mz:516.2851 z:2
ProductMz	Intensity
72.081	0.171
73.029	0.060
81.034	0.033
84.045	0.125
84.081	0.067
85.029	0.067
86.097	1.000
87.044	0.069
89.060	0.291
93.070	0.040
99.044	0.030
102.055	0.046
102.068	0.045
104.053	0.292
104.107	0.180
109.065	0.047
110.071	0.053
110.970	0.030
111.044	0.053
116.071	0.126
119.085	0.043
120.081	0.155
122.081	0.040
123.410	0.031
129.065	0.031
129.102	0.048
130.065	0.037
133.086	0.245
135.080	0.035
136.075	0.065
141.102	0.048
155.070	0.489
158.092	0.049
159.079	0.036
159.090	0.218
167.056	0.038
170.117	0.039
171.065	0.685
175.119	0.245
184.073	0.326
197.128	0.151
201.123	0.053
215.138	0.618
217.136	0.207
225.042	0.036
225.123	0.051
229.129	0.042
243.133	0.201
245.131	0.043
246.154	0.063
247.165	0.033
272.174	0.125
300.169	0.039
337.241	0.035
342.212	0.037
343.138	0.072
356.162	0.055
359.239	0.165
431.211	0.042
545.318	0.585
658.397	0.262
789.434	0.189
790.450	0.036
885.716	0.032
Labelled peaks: 84.045 immonium E-H2O; 86.097 immonium L/I; 102.055 a1; 104.053 immonium M; 158.092 y1-NH3; 159.090 immonium W; 175.119 y1; 215.138 a2; 217.136 int LM-CO; 225.123 b2-H2O; 229.129 y2-NH3; 243.133 b2; 245.131 int LM; 246.154 y2; 272.174 int IW-CO; 300.169 int IW; 342.212 y3-NH3; 356.162 b3-H2O; 359.239 y3; 431.211 int MIW; 545.318 y4; 658.397 y5
Putative IDs: {"ELMIWLAR": "99%"}
Modifications: none
Monoisotopic mass: 1030.5634 Da
Mass error: -7.5 ppm
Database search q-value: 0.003
Neutral mass: 1030.556 Da
Residues the ladder does not order: E1-L2

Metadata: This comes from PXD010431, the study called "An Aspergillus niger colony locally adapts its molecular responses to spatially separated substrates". Taxon: Aspergillus niger. The study asks whether a single Aspergillus niger colony adapts its molecular responses locally when different parts of it grow on spatially separated carbon substrates (glucose, wheat bran, sugar beet pulp). Colony sections were profiled by transcriptomics, proteomics and metabolomics; this dataset holds a proteomics run. Experimental condition: extract: tryptic peptides. The protein sample was treated with trypsin for digestion. Instrument | Q Exactive.